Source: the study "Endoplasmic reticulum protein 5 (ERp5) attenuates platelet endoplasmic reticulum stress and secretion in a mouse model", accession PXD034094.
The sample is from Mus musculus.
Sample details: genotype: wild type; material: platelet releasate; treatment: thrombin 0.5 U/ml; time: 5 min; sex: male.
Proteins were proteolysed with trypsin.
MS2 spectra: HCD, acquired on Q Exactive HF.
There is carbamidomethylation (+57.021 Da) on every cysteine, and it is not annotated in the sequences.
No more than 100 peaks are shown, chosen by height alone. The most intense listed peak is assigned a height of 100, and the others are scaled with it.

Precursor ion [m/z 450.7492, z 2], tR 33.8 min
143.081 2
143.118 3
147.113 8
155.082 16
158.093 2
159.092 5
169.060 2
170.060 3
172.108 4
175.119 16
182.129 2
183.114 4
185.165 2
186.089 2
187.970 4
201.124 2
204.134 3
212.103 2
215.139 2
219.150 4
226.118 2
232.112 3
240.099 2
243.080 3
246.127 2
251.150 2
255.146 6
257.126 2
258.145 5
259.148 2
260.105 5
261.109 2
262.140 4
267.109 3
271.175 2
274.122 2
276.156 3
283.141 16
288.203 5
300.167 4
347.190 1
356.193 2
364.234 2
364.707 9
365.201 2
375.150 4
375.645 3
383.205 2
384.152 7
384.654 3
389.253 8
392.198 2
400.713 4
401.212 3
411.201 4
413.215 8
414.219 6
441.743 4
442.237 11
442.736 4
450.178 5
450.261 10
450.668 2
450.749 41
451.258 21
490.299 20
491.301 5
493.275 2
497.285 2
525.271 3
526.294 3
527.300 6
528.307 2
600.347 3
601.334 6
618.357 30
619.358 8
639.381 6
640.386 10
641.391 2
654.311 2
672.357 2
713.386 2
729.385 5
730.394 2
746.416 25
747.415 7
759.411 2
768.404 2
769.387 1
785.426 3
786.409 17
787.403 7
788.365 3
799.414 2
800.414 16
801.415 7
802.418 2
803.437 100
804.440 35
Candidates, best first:
1) PGQQTTLR 0.99
Error: +1.5 ppm
Intensity explained: 62%
Backbone bonds with an ion: 7 of 7
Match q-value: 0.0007
Specificity: one end was not made by the enzyme
Stretches of unproven order: none
Labelled peaks: 175.119 y1; 288.203 y2; 389.253 y3; 490.299 y4; 618.357 y5; 746.416 y6; 803.437 y7; 155.082 b2; 283.141 b3; 411.201 b4; 158.093 y1-NH3; 271.175 y2-NH3; 600.347 y5-H2O; 601.334 y5-NH3; 729.385 y6-NH3; 364.707 y6-H2O 2+; 365.201 y6-NH3 2+; 785.426 y7-H2O; 786.409 y7-NH3; 255.146 a3; 383.205 a4; 441.743 parent-H2O 2+; 442.237 parent-NH3 2+; 450.749 parent 2+; 186.089 internal GQ; 215.139 internal TL; 257.126 internal QQ; 442.736 parent-NH3 2+ isotope; 491.301 y4 isotope; 619.358 y5 isotope; 730.394 y6-NH3 isotope; 747.415 y6 isotope; 804.440 y7 isotope